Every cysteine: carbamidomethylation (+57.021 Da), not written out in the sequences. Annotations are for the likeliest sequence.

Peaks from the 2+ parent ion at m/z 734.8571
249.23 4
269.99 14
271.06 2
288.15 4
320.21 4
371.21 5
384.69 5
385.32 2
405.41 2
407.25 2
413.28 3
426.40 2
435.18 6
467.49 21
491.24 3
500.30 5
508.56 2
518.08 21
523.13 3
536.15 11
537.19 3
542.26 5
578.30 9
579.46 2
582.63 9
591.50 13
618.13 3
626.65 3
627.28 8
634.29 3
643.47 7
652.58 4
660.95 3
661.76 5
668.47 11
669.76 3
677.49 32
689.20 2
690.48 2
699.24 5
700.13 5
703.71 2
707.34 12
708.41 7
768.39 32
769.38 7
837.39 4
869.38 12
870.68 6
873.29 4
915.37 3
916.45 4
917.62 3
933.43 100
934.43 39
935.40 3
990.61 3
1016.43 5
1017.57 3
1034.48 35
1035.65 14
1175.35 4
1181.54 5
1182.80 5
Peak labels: y7 (933.43), y7 isotope (934.43), y8 (1034.48), y11^2 (677.49), y7^2 (467.49), b5-H2O or y8^2 (518.08), b3-H2O (269.99), y8 isotope (1035.65), y9^2 (591.50), y5 (707.34), y11-H2O^2 (668.47), b5 (536.15), y4 (578.30), y10^2 (627.28), y5 isotope (708.41), b4 (435.18), y8-H2O (1016.43), y9 (1181.54), y7-NH3 (916.45), b3 (288.15), b8-H2O (873.29), y7-NH3 isotope (917.62), y8-H2O isotope (1017.57), y7-H2O (915.37), b5 isotope (537.19), a4 (407.25), y4 isotope (579.46)
Best hit: DTAFTPEERQKF
Estimated confidence: high, 99%
Mods: none
Chemical formula: C65H97N17O22
Theoretical neutral mass: 1467.6994 Da
Share of listed intensity explained: 68%
Cleavages seen: 7 of 11
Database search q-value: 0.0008
Protein match: NAD-dependent malic enzyme (mae2, P40375)
Protein positions: 27-38
Order taken from the database: P6-E7, R9-F12

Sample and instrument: This one is from Schizosaccharomyces pombe OY26. Cells lysed in RIPA with protease inhibitors, short in-gel run on 4-12% Bis-Tris gel, reduction/alkylation, in-gel digestion (AspN or GluC, 16 h), C18 StageTip desalting; nanoLC C18 110 min gradient, Orbitrap Elite, top-20 CID in ion trap. Recorded for this sample: strain: oy26; material: whole cell lysate; extract: in-gel digest with AspN. The digest was prepared with Asp-N. Peptides were fragmented with CID and the spectra were recorded on LTQ Orbitrap Elite. Fragment m/z values are accurate only to about 0.5.